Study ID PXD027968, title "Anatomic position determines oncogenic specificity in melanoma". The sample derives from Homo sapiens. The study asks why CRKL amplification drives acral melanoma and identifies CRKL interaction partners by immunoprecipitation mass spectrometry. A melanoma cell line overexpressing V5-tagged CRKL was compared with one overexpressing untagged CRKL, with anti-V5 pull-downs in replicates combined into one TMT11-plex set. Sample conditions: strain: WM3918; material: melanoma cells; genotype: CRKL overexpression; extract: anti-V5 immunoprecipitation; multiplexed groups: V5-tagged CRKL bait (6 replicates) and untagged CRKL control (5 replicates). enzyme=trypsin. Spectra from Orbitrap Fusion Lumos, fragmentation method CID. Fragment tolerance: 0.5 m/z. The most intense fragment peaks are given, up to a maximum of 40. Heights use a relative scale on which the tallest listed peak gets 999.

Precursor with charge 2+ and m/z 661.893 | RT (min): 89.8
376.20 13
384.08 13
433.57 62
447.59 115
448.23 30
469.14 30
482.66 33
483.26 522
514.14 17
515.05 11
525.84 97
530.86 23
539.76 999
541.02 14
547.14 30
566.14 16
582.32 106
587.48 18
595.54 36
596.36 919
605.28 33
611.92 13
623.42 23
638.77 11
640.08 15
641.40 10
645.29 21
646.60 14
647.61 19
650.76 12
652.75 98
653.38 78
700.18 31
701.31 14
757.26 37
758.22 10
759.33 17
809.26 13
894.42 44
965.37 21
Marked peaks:
- 623.42: y_6
- 700.18: b_4
- 757.26: b_5
- 894.42: b_6
- 447.59: b_6(2+)
- 965.37: b_7
- 483.26: b_7(2+)
- 539.76: b_8(2+)
- 596.36: b_9(2+)
- 605.28: y_6-H2O
- 652.75: precursor-H2O(2+)
- 701.31: b_4 13C
- 758.22: b_5 13C
Proposed sequence: (tmt)-NGLWGHALLL, probability 0.99
PTMs: a TMT 6/10/11-plex tag on the N-terminus | Molecular formula: C60[13C]4H100N15[15N]O14 | Calculated monoisotopic mass: 1321.7709 Da | Intensity explained: 79% | Backbone bonds with an ion: 6 of 9 | From protein: Protein transport protein Sec16A (SEC16A, O15027) | Protein positions: 1640-1649 | Observed mass: 1321.771 Da | Order taken from the database: N1-W4